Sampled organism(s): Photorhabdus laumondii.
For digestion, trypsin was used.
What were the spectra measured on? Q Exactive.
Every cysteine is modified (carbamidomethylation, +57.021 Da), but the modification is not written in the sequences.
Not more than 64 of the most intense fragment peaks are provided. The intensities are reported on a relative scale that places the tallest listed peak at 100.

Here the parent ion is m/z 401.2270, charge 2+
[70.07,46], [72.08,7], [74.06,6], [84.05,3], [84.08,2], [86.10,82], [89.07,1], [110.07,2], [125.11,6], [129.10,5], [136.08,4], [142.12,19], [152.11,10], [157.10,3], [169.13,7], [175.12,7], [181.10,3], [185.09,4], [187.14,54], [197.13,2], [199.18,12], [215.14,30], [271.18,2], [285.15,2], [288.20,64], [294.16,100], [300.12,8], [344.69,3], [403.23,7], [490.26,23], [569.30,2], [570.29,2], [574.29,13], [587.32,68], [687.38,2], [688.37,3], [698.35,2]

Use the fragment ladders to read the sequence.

From precursor m/z 401.2270 and charge 2+, the neutral mass comes to 800.439 Da.

We read the y series from the C-terminus, starting from water plus a proton (19.018):
y1 175.12: +156.10 = R
y2 288.20: +113.08 = L/I
y3 403.23: +115.03 = D
y4 490.26: +87.03 = S
y5 587.32: +97.06 = P
y6 688.37: +101.05 = T
Gap from the last y ion to MH+: 113.08 = L/I

Calculated mass 800.439 Da; matched peptide LTPSDIR. The mass differences alone cannot distinguish L from I.

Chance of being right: 0.99
Explained peaks:
70.07 immonium P
74.06 immonium T
86.10 immonium L/I
157.10 int(PS-CO)
175.12 y1
185.09 int(PS)
187.14 a2
197.13 b2-H2O
215.14 b2
271.18 y2-NH3
285.15 y5-H2O²⁺
288.20 y2
294.16 y5²⁺
300.12 int(PSD)
344.69 y6²⁺
403.23 y3
490.26 y4
569.30 y5-H2O
570.29 y5-NH3
587.32 y5
688.37 y6